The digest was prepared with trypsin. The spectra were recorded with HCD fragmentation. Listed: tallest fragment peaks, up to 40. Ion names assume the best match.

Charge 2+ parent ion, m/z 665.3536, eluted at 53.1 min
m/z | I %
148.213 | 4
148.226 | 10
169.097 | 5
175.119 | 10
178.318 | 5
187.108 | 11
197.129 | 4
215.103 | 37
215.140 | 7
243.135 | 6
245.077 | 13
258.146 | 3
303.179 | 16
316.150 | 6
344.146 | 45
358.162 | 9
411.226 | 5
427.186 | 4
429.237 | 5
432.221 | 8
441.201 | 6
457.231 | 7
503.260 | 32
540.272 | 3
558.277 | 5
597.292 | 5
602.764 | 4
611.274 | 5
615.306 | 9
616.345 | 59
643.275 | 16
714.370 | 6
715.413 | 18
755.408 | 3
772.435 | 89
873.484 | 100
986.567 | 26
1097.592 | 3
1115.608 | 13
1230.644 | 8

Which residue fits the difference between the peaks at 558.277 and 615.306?
A difference of 57.029 is observed; it matches glycine (G), residue mass 57.021.

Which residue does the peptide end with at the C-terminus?
Arginine (R).

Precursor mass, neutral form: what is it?
1328.693 Da. Working: subtract the proton mass 1.00728 from the m/z, then multiply by 2.

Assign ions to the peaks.
175.119 → y1 +R
303.179 → y2 +Q
432.221 → y3 +E
503.260 → y4 +A
616.345 → y5 +I
715.413 → y6 +V
772.435 → y7 +G
873.484 → y8 +T
986.567 → y9 +L
1115.608 → y10 +E
1230.644 → y11 +D
215.103 → b2 +VD
344.146 → b3 +E
457.231 → b4 +L
558.277 → b5 +T
615.306 → b6 +G
714.370 → b7 +V
755.408 → y7-NH3
1097.592 → y10-H2O
540.272 → b5-H2O
597.292 → b6-H2O
187.108 → a2
316.150 → a3
429.237 → a4
197.129 → internal LT-H2O
215.140 → internal LT
243.135 → internal EL
245.077 → internal DE
258.146 → internal TGV
358.162 → internal DEL

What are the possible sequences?
1. VDELTGVIAEQR (confident)

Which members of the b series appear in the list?
b2, b3, b4, b5, b6 and b7.

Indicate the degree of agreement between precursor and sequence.
The theoretical m/z is 665.3541, which gives an error of -0.7 ppm.

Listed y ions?
y1, y2, y3, y4, y5, y6, y7, y8, y9, y10 and y11.